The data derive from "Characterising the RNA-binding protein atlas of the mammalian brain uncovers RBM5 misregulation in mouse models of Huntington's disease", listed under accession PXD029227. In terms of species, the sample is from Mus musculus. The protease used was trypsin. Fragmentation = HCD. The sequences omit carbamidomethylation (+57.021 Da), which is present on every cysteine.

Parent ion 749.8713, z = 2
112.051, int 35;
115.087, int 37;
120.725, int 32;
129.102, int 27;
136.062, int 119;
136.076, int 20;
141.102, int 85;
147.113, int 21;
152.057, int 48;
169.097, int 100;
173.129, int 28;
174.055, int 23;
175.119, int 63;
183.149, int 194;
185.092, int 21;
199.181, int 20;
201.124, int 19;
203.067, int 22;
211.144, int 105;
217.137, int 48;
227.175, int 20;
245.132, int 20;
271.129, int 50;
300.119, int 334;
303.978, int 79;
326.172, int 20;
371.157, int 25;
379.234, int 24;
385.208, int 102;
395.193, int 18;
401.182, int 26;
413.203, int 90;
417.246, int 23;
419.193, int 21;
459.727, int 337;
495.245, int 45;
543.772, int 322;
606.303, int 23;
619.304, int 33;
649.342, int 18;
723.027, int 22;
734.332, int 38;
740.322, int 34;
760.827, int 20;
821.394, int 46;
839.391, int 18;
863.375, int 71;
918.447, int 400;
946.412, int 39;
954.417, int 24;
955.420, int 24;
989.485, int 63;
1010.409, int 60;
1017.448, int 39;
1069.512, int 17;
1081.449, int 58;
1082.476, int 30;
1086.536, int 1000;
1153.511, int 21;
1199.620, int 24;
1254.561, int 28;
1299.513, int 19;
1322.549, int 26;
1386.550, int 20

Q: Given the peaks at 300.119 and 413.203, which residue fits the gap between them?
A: The residue mass of leucine or isoleucine (L/I) is 113.084, which matches the gap of 113.084.

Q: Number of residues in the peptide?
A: The peptide is 14 residues long.

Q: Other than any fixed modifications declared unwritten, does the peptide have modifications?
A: Nope.

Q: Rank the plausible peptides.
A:
1. SDPLPAPSQCALSR | 99%

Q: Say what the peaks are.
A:
m/z 1086.536: y10
m/z 918.447: y8
m/z 459.727: y8^2+
m/z 300.119: b3
m/z 543.772: y10^2+
m/z 183.149: internal-PL-CO
m/z 211.144: internal-PL
m/z 385.208: a4
m/z 169.097: internal-PA
m/z 413.203: b4
m/z 141.102: internal-PA-CO
m/z 989.485: y9
m/z 175.119: y1
m/z 821.394: y7
m/z 495.245: y9^2+
m/z 173.129: internal-LS-CO
m/z 379.234: internal-PLPA
m/z 1199.620: y11
m/z 606.303: y5
m/z 203.067: b2
m/z 185.092: internal-PS
m/z 326.172: internal-DPL
m/z 201.124: internal-LS
m/z 395.193: b4-H2O
m/z 1069.512: y10-NH3

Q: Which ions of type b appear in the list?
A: b2, b3 and b4.

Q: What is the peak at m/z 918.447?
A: m/z 918.447 corresponds to y8, i.e. the last 8 residues (PSQCALSR), charge 1+.

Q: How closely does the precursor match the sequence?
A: Calculation gives m/z 749.8696, hence an error of +2.3 ppm.

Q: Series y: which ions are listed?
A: y1, y5, y7, y8, y9, y10 and y11.